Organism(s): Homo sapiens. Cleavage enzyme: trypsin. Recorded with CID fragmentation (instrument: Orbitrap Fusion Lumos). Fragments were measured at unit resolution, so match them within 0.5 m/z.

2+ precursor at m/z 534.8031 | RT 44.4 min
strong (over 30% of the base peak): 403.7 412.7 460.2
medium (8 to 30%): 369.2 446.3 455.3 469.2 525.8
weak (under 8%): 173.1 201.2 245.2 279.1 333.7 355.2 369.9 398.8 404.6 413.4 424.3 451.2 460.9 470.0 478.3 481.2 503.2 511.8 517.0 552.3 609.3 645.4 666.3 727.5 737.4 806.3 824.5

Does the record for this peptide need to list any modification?
Yes - a TMT 6/10/11-plex tag on the N-terminus.

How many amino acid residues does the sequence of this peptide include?
10 residues in total.

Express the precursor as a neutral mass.
1067.592 Da, where the mass equals 2 times (m/z − 1.00728).

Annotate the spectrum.
b_6++ 333.7; b_7++ 369.2; b_8++ 412.7; b_2 424.3; y_5 460.2; b_9++ 469.2; precursor-H2O++ 525.8; b_4 552.3; b_5 609.3; b_7 737.4; b_8-H2O 806.3; b_8 824.5

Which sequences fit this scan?
(tmt)-GHGAGGASIL
P(correct): 99%

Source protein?
Pancreatic alpha-amylase (AMY2A, P04746), residues 319 to 328 (shared; other genes: 2).

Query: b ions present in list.
b2, b4, b5, b6, b7, b8 and b9.